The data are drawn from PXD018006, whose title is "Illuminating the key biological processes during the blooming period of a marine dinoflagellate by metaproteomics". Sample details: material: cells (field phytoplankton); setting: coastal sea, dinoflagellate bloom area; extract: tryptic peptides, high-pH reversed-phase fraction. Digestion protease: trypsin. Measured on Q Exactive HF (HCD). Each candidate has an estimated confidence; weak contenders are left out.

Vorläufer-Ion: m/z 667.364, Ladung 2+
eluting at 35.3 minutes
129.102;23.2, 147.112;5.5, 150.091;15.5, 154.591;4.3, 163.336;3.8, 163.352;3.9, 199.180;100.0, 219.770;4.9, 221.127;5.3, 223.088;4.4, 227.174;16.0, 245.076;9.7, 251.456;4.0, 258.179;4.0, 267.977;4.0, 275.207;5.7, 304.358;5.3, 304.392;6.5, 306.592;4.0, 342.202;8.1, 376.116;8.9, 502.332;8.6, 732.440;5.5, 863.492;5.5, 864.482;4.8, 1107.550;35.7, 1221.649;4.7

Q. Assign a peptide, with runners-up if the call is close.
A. LIDEMMVNLKK, 99%

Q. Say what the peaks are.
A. 147.112 y1; 275.207 y2; 502.332 y4; 732.440 y6; 863.492 y7; 1107.550 y9; 227.174 b2; 342.202 b3; 129.102 y1-H2O; 258.179 y2-NH3; 199.180 a2; 245.076 int. DE; 376.116 int. DEM